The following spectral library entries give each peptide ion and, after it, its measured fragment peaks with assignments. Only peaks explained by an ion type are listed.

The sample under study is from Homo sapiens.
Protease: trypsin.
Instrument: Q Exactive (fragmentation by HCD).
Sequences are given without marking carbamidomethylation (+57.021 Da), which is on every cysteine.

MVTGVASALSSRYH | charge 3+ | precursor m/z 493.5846
104.053 211 imm. M
110.072 80 imm. H
129.102 128 int GV-CO
136.076 37 imm. Y
156.077 94 y1
157.098 18 int GV
159.077 87 int TG
173.129 40 int VT-CO
183.113 19 int VT-H2O
201.124 55 int VT
203.121 999 a2
228.135 40 int GVA
231.117 232 b2
258.145 132 int VTG
460.732 50 y8++
487.245 21 y9-H2O++
496.253 79 y9++
545.787 19 y10++
562.275 81 y4
574.298 61 y11++
615.813 19 y12-H2O++
624.822 151 y12++
649.304 191 y5
674.357 23 y13++
762.390 142 y6
833.428 98 y7
920.460 137 y8
991.501 127 y9
Reliability: confident

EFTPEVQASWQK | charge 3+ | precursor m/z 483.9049
101.072 351 imm. Q
102.055 221 a1
120.081 800 imm. F
129.102 344 y1-H2O
130.086 182 y1-NH3
147.113 304 y1
159.092 248 imm. W
199.108 356 int TP
227.103 769 int PE
228.136 72 int VQ
229.119 62 int EV
249.123 243 a2
257.161 70 y2-H2O
258.146 191 y2-NH3
259.108 168 b2-H2O
275.171 254 y2
277.120 82 b2
315.144 91 int WQ
326.171 314 int PEV
328.151 166 int TPE
360.154 292 b3-H2O
365.188 199 y6-H2O++
378.166 235 b3
454.230 86 int PEVQ
461.251 201 y3
536.773 182 y9++
548.281 401 y4
586.250 216 b5-H2O
604.263 390 b5
619.320 999 y5
685.323 88 b6-H2O
703.337 229 b6
730.352 445 y6-NH3
747.372 245 y6
846.441 61 y7
Reliability: confident

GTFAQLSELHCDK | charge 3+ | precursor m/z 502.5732
101.071 164 imm. Q
110.072 124 imm. H
120.081 999 imm. F
129.102 99 y1-H2O
131.081 230 a2
141.066 73 b2-H2O
147.112 82 y1
159.076 183 b2
191.117 183 int FA-CO
200.103 237 int AQ
201.123 57 int LS
214.155 69 int QL-CO
219.112 173 int FA
223.154 89 int LH-CO
242.149 85 int QL
251.148 112 int LH
288.133 206 b3-H2O
347.171 124 int FAQ
422.169 136 y3
496.568 58 prec-H2O+++
496.902 64 prec-NH3+++
556.263 166 y9-H2O++
556.759 340 y9-NH3++
559.229 146 y4
565.268 121 y9++
600.787 241 y10++
672.309 109 y5
674.322 192 y11++
888.384 303 y7
1001.469 218 y8
Reliability: confident